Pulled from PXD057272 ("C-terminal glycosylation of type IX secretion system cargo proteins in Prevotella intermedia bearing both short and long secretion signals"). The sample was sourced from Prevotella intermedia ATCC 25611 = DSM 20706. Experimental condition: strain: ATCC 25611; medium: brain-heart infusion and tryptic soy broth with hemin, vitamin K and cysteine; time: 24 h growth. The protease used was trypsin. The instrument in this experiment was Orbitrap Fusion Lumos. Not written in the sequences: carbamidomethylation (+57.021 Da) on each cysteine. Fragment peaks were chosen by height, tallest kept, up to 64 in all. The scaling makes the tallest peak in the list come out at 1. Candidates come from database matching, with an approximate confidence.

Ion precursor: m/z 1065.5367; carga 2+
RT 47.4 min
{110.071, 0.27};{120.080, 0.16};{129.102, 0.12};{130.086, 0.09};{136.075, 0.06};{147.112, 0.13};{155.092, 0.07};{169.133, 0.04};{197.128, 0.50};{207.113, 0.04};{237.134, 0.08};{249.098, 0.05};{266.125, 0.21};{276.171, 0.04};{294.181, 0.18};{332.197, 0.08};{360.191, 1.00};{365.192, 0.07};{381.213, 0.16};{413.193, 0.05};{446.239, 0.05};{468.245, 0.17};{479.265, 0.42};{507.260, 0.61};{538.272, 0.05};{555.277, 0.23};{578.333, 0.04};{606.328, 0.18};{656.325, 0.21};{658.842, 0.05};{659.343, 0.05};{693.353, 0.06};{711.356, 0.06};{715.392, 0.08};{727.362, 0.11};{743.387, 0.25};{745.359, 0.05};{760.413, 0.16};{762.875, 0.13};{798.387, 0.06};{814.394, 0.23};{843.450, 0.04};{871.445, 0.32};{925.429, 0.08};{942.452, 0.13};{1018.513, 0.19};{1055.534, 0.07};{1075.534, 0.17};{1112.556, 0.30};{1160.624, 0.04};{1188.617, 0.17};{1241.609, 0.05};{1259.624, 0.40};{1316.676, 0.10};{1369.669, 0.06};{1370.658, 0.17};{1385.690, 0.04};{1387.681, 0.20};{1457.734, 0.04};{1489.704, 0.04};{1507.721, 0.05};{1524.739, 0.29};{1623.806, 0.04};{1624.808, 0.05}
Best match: [Delta:H(2)C(2)]-LGYFVHQFGLQSATSSSFK
Confidence in the match: high
Modifications: an acetaldehyde adduct on the N-terminus | Calculated monoisotopic mass: 2129.0582 Da | Error: +0.3 ppm
Annotation:
147.112 → y1
294.181 → y2
381.213 → y3
468.245 → y4
555.277 → y5
656.325 → y6
727.362 → y7
814.394 → y8
942.452 → y9
1055.534 → y10
1112.556 → y11
1259.624 → y12
1387.681 → y13
1524.739 → y14
762.875 → y14^2
1623.806 → y15
197.128 → b2
360.191 → b3
507.260 → b4
606.328 → b5
743.387 → b6
871.445 → b7
1018.513 → b8
1075.534 → b9
538.272 → b9^2
1188.617 → b10
1316.676 → b11
658.842 → b11^2
129.102 → y1-H2O
130.086 → y1-NH3
276.171 → y2-H2O
925.429 → y9-NH3
1241.609 → y12-H2O
1369.669 → y13-H2O
1370.658 → y13-NH3
1507.721 → y14-NH3
1385.690 → b12-H2O
693.353 → b12-H2O^2
169.133 → a2
332.197 → a3
479.265 → a4
578.333 → a5
715.392 → a6
843.450 → a7
1160.624 → a10
237.134 → internal-VH
266.125 → internal-HQ
365.192 → internal-VHQ
413.193 → internal-HQF
446.239 → internal-QFGL
110.071 → Imm-H
120.080 → Imm-F
136.075 → Imm-Y
659.343 → b11^2 M+1
1624.808 → y15 M+1